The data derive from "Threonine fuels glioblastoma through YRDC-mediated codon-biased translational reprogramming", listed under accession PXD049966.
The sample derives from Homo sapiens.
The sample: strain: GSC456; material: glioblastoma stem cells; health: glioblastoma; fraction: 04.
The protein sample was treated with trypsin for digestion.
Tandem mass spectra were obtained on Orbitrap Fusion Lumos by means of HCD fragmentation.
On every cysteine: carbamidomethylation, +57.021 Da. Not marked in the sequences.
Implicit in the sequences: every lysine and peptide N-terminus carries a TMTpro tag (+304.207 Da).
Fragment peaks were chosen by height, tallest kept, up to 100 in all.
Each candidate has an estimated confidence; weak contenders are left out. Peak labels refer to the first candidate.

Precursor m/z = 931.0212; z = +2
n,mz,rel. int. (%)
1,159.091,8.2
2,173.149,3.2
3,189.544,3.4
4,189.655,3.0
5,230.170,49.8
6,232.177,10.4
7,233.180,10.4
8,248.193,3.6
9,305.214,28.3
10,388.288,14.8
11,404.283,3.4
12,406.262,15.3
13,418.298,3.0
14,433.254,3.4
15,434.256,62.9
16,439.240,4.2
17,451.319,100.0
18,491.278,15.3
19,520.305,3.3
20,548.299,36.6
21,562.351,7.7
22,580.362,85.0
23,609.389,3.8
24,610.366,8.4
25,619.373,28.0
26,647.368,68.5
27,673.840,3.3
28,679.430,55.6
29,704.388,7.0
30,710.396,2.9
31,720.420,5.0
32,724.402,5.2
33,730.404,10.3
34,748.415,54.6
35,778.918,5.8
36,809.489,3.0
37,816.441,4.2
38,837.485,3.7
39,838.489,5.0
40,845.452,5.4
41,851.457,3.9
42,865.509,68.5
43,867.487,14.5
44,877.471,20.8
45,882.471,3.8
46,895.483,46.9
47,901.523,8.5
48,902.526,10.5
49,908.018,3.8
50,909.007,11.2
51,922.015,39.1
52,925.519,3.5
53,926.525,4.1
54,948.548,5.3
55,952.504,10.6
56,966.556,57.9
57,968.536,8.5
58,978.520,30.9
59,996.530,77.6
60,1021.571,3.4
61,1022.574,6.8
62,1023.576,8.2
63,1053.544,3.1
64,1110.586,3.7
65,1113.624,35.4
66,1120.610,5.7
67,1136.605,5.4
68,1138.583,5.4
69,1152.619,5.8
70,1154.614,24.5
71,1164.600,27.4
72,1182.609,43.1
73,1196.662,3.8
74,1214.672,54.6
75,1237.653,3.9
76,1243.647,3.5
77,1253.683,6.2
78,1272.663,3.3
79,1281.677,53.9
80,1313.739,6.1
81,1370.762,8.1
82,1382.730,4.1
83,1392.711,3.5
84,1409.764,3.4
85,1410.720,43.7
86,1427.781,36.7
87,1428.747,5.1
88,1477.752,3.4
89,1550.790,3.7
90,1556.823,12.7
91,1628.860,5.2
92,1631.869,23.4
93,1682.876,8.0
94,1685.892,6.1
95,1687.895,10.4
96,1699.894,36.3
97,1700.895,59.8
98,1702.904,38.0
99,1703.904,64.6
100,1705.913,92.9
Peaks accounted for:
y1+ +K 451.319
y2+ +E 580.362
y3+ +V 679.430
y4+ +W 865.509
y5+ +T 966.556
y6+ +F 1113.624
y7+ +T 1214.672
y8+ +V 1313.739
y9+ +G 1370.762
y10+ +G 1427.781
b1+ +E 434.256
b2+ +G 491.278
b3+ +G 548.299
b4+ +V 647.368
b5+ +T 748.415
b6+ +F 895.483
b7+ +T 996.530
b8+ +W 1182.609
b9+ +V 1281.677
b10+ +E 1410.720
y2-H2O+ 562.351
y5-H2O+ 948.548
y7-H2O+ 1196.662
y10-H2O+ 1409.764
b5-H2O+ 730.404
b6-H2O+ 877.471
b7-H2O+ 978.520
b8-H2O+ 1164.600
b10-H2O+ 1392.711
a1+ 406.262
a3+ 520.305
a4+ 619.373
a5+ 720.420
a6+ 867.487
a7+ 968.536
a8+ 1154.614
a9+ 1253.683
a10+ 1382.730
precursor-H2O++ 922.015
imm W 159.091
intact tag 305.214
Ranked matches:
- EGGVTFTWVEK (0.99)
Molecular formula: C74[13C]14H135N15[15N]4O24; Precursor mass error: +0.0 ppm; Bonds covered: 10 of 10; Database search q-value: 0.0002; From protein: Signal transducer and activator of transcription 3 (STAT3, P40763); Protein positions: 616-626; Protein's organism: Homo sapiens; Precursor neutral mass: 1860.028 Da